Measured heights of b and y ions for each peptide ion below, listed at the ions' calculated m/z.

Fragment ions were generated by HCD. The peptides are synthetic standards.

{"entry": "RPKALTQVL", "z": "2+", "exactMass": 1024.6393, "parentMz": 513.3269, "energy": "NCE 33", "ms2": [
  {"mz": 795.4835, "y": 999, "ann": "b7"},
  {"mz": 398.2454, "y": 410, "ann": "b7 2+"},
  {"mz": 231.1703, "y": 310, "ann": "y2"},
  {"mz": 566.3773, "y": 300, "ann": "b5"},
  {"mz": 447.7796, "y": 290, "ann": "b8 2+"},
  {"mz": 132.1019, "y": 280, "ann": "y1"},
  {"mz": 894.5519, "y": 200, "ann": "b8"},
  {"mz": 254.1611, "y": 170, "ann": "b2"},
  {"mz": 667.4250, "y": 170, "ann": "b6"},
  {"mz": 453.2932, "y": 100, "ann": "b4"},
  {"mz": 382.2561, "y": 90, "ann": "b3"},
  {"mz": 334.2161, "y": 40, "ann": "b6 2+"}
]}

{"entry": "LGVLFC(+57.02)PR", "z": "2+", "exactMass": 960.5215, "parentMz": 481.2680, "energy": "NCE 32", "ms2": [
  {"mz": 579.2708, "y": 999, "ann": "y4"},
  {"mz": 692.3549, "y": 969, "ann": "y5"},
  {"mz": 848.4447, "y": 589, "ann": "y7"},
  {"mz": 270.1812, "y": 260, "ann": "b3"},
  {"mz": 432.2024, "y": 220, "ann": "y3"},
  {"mz": 171.1128, "y": 180, "ann": "b2"},
  {"mz": 791.4233, "y": 170, "ann": "y6"},
  {"mz": 272.1717, "y": 110, "ann": "y2"},
  {"mz": 175.1190, "y": 30, "ann": "y1"},
  {"mz": 346.6811, "y": 30, "ann": "y5 2+"},
  {"mz": 290.1390, "y": 20, "ann": "y4 2+"},
  {"mz": 383.2653, "y": 10, "ann": "b4"}
]}

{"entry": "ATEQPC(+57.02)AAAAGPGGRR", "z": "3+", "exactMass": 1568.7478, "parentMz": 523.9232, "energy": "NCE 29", "ms2": [
  {"mz": 570.7882, "y": 999, "ann": "y12 2+"},
  {"mz": 699.3387, "y": 220, "ann": "y14 2+"},
  {"mz": 634.8174, "y": 150, "ann": "y13 2+"},
  {"mz": 173.0921, "y": 50, "ann": "b2"},
  {"mz": 522.2618, "y": 40, "ann": "y11 2+"},
  {"mz": 406.7279, "y": 20, "ann": "y9 2+"},
  {"mz": 430.1932, "y": 20, "ann": "b4"},
  {"mz": 442.2465, "y": 20, "ann": "y10 2+"},
  {"mz": 749.8626, "y": 20, "ann": "y15 2+"},
  {"mz": 302.1347, "y": 10, "ann": "b3"}
]}

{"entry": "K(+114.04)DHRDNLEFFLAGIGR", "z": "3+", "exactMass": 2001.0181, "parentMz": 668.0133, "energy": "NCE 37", "ms2": [
  {"mz": 473.2831, "y": 999, "ann": "y5"},
  {"mz": 586.3671, "y": 729, "ann": "y6"},
  {"mz": 561.7679, "y": 569, "ann": "b8 2+"},
  {"mz": 733.4355, "y": 549, "ann": "y7"},
  {"mz": 440.7047, "y": 509, "ann": "b6 2+"},
  {"mz": 402.2459, "y": 420, "ann": "y4"},
  {"mz": 497.2467, "y": 300, "ann": "b7 2+"},
  {"mz": 635.3022, "y": 290, "ann": "b9 2+"},
  {"mz": 1009.5466, "y": 190, "ann": "y9"},
  {"mz": 822.9339, "y": 170, "ann": "y14 2+"},
  {"mz": 175.1190, "y": 140, "ann": "y1"},
  {"mz": 1122.5287, "y": 140, "ann": "b8"},
  {"mz": 383.6832, "y": 90, "ann": "b5 2+"},
  {"mz": 766.3591, "y": 90, "ann": "b5"},
  {"mz": 358.1721, "y": 80, "ann": "b2"},
  {"mz": 708.8364, "y": 70, "ann": "b10 2+"},
  {"mz": 232.1404, "y": 60, "ann": "y2"},
  {"mz": 993.4861, "y": 50, "ann": "b7"},
  {"mz": 345.2245, "y": 40, "ann": "y3"},
  {"mz": 754.4044, "y": 40, "ann": "y13 2+"},
  {"mz": 1269.5970, "y": 40, "ann": "b9"},
  {"mz": 651.3322, "y": 30, "ann": "b4"},
  {"mz": 1351.7004, "y": 20, "ann": "y12"},
  {"mz": 1416.6655, "y": 20, "ann": "b10"},
  {"mz": 326.1697, "y": 10, "ann": "b4 2+"},
  {"mz": 1236.6736, "y": 10, "ann": "y11"}
]}